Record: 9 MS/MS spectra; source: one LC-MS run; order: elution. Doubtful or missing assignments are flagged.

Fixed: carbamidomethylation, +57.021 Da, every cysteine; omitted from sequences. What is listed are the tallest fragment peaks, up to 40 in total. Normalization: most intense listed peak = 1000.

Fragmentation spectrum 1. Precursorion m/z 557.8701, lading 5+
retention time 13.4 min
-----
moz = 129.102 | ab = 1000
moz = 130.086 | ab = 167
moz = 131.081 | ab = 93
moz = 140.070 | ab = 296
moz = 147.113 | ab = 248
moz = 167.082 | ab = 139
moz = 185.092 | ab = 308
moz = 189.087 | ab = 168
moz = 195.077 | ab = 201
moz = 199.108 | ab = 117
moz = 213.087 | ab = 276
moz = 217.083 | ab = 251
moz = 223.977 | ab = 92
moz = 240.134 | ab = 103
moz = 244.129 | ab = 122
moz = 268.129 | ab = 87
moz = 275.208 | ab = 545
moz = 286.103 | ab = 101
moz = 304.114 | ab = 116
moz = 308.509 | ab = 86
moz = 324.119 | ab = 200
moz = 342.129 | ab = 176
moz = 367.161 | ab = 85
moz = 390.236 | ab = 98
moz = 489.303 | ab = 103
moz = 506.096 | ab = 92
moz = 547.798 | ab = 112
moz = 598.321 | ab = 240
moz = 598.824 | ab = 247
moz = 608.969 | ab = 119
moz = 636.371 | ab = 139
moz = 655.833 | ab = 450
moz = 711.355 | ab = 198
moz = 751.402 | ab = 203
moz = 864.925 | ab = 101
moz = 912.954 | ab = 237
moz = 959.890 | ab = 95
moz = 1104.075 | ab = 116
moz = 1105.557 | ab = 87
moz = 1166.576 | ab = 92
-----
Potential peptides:
1. ETEASSEVKPTSTQDTSQKDFVDKK: highly likely, 90%
Mods: none
Order taken from the database: E1-K9, P10-Q14, S17-K19
Peak identities: y1-18 (129.102), y2 (275.208), y11(2+) (655.833), b2-18 (213.087), internal-SE (217.083), y1 (147.113), y10(2+) M+1 (598.824), y10(2+) (598.321), y16(2+) (912.954), y6 (751.402), y12-17(2+) (711.355), b3-18 (342.129), internal-TS (189.087), y1-17 (130.086), y5 (636.371), internal-KD (244.129), y16(3+) (608.969), internal-PT (199.108), internal-SSE (304.114), y9(2+) (547.798), y4 (489.303), internal-SSE-18 (286.103), y3 (390.236)

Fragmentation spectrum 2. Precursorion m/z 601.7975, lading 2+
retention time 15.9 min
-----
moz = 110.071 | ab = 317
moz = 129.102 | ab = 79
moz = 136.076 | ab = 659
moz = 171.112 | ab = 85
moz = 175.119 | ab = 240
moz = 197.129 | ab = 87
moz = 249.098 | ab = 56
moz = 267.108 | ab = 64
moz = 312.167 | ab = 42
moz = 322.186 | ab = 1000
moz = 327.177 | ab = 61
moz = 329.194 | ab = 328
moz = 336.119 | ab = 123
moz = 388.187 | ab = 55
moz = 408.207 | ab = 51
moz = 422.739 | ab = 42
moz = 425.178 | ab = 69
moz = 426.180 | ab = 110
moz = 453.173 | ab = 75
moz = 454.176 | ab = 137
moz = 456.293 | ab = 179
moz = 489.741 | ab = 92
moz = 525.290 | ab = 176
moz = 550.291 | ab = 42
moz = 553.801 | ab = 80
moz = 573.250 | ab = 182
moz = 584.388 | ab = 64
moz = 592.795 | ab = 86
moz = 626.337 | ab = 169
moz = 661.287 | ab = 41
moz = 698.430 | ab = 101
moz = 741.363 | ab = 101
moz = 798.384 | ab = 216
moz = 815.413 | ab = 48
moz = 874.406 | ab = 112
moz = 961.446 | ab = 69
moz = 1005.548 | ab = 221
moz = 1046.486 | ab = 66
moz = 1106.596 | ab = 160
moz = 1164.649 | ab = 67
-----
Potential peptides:
1. (pyro)-QLYGDTGRPGR: almost certain, 99%
Mods: cyclisation to pyroglutamate on the N-terminus
Order taken from the database: Q1-L2, G4-D5, G7-R8, P9-G10
Peak identities: y6(2+) (322.186), Imm-Y (136.076), y3 (329.194), y1 (175.119), y8-17 (798.384), y5-17 (525.290), y6-17 (626.337), internal-YGD (336.119), b8 (874.406), y7-17 (741.363), y9(2+) (489.741), a2 (197.129), prec-18(2+) (592.795), y9-17 (961.446), b3 (388.187), y8(2+) (408.207), y8 (815.413), y3-17 (312.167), b6 (661.287)

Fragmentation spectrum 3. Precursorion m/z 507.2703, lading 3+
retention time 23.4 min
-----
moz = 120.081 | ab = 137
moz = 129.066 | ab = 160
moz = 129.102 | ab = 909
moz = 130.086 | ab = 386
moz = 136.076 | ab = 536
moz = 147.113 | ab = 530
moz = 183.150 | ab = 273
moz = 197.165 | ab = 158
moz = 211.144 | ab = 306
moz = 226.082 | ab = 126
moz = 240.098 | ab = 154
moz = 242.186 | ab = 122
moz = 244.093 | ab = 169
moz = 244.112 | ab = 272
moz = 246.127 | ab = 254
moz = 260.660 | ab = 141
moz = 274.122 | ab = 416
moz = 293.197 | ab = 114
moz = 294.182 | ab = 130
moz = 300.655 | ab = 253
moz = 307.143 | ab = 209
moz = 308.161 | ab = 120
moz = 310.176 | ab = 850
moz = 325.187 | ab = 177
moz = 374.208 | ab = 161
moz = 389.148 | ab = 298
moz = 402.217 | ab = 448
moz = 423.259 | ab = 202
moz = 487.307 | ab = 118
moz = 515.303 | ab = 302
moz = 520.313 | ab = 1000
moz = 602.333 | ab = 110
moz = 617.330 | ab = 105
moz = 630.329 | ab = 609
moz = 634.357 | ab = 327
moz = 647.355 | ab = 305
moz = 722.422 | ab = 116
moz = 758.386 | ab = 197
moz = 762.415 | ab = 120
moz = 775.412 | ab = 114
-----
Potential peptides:
1. KICLDQQNPLYK: almost certain, 99%
Mods: only the fixed ones
Order taken from the database: K1-I2
Peak identities: y4 (520.313), y1-18 (129.102), y2 (310.176), b5 (630.329), Imm-Y (136.076), y1 (147.113), b3 (402.217), internal-IC (274.122), y1-17 (130.086), y5 (634.357), internal-PL (211.144), b4 (515.303), internal-CLD (389.148), internal-PL-28 (183.150), internal-IC-28 (246.127), y3 (423.259), b6 (758.386), internal-NPL (325.187), internal-DQ (244.093), internal-PLY (374.208), y4(2+) (260.660), b2 (242.186), y6 (762.415), a4 (487.307), a5 (602.333), y5-17 (617.330)

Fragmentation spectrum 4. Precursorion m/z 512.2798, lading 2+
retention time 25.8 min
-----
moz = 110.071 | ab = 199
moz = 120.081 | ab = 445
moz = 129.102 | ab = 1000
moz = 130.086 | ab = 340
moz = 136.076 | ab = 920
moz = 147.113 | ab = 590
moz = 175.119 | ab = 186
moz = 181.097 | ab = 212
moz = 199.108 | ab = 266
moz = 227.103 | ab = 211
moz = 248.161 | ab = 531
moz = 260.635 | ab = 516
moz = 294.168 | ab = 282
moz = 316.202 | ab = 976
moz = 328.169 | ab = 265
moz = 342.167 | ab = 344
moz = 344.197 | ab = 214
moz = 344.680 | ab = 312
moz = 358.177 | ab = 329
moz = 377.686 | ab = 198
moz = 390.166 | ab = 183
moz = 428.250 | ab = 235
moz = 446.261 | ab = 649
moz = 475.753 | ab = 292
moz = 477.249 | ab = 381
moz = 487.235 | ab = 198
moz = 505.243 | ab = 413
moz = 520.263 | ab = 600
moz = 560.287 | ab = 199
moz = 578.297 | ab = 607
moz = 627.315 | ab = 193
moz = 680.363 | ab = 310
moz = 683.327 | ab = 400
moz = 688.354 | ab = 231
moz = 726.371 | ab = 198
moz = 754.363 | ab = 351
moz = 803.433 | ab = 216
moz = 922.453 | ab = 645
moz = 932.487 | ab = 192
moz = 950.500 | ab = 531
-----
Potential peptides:
1. MLVSFVAEK: highly likely, 85%
2. another sequence or form: less likely, 15%
Mods: none
Order taken from the database: M1-V3, S4-F5, V6-E8
Peak identities: y1-18 (129.102), a3 (316.202), y4 (446.261), b5 (578.297), y1 (147.113), Imm-F (120.081), y1-17 (130.086), y6 (680.363), y4-18 (428.250), b3 (344.197), b5-18 (560.287)

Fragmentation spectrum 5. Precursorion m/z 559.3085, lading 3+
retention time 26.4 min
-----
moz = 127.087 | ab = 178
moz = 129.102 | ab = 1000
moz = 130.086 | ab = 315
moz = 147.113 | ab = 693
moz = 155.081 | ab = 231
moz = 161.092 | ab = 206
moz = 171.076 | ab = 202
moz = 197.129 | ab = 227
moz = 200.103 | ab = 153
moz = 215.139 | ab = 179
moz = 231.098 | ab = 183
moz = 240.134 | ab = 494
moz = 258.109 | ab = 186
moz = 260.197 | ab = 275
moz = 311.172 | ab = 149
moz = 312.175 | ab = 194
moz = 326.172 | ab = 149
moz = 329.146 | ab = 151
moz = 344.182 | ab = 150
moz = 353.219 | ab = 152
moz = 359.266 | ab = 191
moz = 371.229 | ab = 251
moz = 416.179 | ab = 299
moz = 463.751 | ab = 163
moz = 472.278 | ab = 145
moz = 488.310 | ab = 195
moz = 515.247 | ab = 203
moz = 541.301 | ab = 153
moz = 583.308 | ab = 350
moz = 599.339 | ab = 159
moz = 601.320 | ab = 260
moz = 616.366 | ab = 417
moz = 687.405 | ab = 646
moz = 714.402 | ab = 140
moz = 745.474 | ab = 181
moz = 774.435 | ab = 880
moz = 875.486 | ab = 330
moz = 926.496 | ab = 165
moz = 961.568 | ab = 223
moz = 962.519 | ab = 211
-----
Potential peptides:
1. EKITELSTSAQEVIK: almost certain, 99%
Mods: none
Order taken from the database: E1-I3
Peak identities: y1-18 (129.102), y7 (774.435), y1 (147.113), y6 (687.405), b2-18 (240.134), y5 (616.366), b5-18 (583.308), y8 (875.486), y1-17 (130.086), internal-SAQE (416.179), y2 (260.197), b5 (601.320), b3 (371.229), internal-IT-18 (197.129), y9 (962.519), y4 (488.310), y3 (359.266), internal-QE (258.109), internal-TE (231.098), internal-IT (215.139), y5-17 (599.339), internal-AQ (200.103), b3-18 (353.219), internal-AQE (329.146), internal-ITE (344.182), internal-ITE-18 (326.172), b4 (472.278), b6 (714.402)

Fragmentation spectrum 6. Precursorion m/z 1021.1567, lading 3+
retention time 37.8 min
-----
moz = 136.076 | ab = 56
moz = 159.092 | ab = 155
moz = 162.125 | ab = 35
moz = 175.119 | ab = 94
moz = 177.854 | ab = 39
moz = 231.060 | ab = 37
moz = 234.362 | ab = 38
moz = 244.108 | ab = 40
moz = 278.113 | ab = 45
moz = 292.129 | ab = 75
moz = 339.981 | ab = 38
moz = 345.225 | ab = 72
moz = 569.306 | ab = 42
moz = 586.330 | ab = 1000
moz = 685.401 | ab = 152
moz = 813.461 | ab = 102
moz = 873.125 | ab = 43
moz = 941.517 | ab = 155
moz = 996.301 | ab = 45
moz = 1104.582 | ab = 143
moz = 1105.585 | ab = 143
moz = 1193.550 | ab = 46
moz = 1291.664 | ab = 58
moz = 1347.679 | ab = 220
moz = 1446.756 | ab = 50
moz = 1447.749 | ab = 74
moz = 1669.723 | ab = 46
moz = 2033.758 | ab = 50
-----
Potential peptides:
1. VSITCSGSSSNIGTYTVGWYQQVPGSGLR: about even, 55%
2. VSITCSGSSSNIGSYNVGWYQQVPGSGLR selected as M+1: less likely, 30%
Peak identities, assuming the first: y6 (586.330), y12 (1347.679), y9 (941.517), Imm-W (159.092), y7 (685.401), y10 M+1 (1105.585), y10 (1104.582), y8 (813.461), y1 (175.119), internal-YQ (292.129), y13 M+1 (1447.749), y3 (345.225), Imm-Y (136.076), y13 (1446.756), b12 (1193.550), y6-17 (569.306), internal-GW (244.108)

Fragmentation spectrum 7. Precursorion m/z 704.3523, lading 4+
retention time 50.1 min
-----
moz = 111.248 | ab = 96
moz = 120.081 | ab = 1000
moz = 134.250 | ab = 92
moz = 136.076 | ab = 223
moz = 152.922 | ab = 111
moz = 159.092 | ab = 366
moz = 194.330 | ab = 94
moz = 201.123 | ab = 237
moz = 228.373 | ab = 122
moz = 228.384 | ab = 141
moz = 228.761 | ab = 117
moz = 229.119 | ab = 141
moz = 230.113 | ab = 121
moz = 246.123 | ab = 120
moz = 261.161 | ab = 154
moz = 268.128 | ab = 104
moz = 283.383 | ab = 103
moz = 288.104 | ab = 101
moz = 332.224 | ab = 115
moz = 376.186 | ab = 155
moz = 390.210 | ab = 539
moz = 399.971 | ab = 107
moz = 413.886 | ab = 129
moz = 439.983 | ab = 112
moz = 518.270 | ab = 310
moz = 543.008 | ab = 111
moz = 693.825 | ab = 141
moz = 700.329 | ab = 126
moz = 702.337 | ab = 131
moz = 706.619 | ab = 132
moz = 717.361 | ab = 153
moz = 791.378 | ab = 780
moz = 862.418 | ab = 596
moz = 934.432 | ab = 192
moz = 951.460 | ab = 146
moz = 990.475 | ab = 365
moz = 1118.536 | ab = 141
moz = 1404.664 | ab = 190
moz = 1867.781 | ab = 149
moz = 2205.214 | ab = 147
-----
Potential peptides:
1. IDFLNNYALFLSPSTQQASWQASGR: highly likely, 90%
Mods: none
Order taken from the database: I1-D2, L4-N6, Y7-A8, L9-S12, P13-T15, S19-W20, A22-R25
Peak identities: Imm-F (120.081), y7 (791.378), y8 (862.418), y4 (390.210), Imm-W (159.092), y9 (990.475), y5 (518.270), a2 (201.123), Imm-Y (136.076), b8-17 (934.432), b3 (376.186), internal-FL (261.161), b6 (717.361), b8 (951.460), y13-17(2+) (693.825), b2 (229.119), y10 (1118.536), y13(2+) (702.337), b6-17 (700.329), internal-TQ (230.113)

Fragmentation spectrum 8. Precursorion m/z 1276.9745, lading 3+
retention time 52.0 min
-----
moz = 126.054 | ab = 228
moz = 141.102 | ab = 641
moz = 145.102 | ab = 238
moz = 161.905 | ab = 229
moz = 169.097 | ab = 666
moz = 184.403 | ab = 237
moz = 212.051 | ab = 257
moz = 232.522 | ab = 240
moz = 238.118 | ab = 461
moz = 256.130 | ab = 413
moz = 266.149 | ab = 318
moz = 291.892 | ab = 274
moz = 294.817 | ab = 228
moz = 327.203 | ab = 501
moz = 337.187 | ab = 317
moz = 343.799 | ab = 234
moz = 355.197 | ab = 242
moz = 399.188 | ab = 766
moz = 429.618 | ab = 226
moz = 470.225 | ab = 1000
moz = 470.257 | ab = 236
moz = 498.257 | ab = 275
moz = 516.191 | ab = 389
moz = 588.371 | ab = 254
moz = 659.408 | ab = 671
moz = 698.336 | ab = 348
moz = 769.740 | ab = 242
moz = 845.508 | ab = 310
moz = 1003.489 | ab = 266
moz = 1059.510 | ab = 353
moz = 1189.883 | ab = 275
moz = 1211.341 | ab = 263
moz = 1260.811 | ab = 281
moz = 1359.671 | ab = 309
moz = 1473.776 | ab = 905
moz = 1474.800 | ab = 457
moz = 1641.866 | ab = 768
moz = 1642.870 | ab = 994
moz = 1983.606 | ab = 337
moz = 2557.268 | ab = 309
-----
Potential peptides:
1. APSVDVEMTSYCLLAHLTAQPAPSSEDLSVATQIVK: highly likely, 90%
Mods: only the fixed ones
Order taken from the database: A1-P2, V6-E7, M8-Q20, P21-A22, P23-L28, S29-V30, T32-K36
Peak identities: b5 (470.225), y16 M+1 (1642.870), y14 (1473.776), y16 (1641.866), internal-PSVD (399.188), y6 (659.408), b2 (169.097), a2 (141.102), a4 (327.203), b3-18 (238.118), b3 (256.130), internal-PSSED (516.191), b7 (698.336), internal-PAP (266.149), b4-18 (337.187), y8 (845.508), internal-PSVDV (498.257), y5 (588.371), b4 (355.197)

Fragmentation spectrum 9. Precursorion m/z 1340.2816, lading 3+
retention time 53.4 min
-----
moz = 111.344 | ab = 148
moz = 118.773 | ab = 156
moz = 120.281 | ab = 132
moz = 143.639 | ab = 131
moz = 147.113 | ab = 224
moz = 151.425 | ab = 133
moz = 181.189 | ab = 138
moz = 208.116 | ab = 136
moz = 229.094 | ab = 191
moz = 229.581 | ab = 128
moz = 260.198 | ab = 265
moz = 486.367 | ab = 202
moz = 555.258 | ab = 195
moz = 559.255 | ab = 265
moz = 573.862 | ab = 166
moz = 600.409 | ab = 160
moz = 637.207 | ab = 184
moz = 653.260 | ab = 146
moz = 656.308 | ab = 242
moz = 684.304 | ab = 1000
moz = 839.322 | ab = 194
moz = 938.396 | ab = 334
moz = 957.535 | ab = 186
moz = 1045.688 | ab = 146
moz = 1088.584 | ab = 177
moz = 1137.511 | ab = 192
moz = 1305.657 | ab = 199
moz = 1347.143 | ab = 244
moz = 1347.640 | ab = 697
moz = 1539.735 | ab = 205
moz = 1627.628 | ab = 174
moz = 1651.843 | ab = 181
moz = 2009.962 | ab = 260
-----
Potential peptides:
1. ESYCLEGVWTTPPSCLEPCTLSFDTMENNNLLLK: highly likely, 90%
Mods: only the fixed ones
Order taken from the database: E1-L5, E6-G7, W9-T11, P12-E17, P18-T20, L21-T25, E27-N29
Peak identities: internal-PPSCLE (684.304), y23(2+) M+1 (1347.640), b8 (938.396), y2 (260.198), internal-PCTLS (559.255), y17 (2009.962), y23(2+) (1347.143), y1 (147.113), y4 (486.367), internal-PPSCL (555.258), b7 (839.322), y8 (957.535), y14 (1651.843), y9 (1088.584), y5 (600.409), b5 (653.260)

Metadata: Cleaved with trypsin. Which instrument? Q Exactive.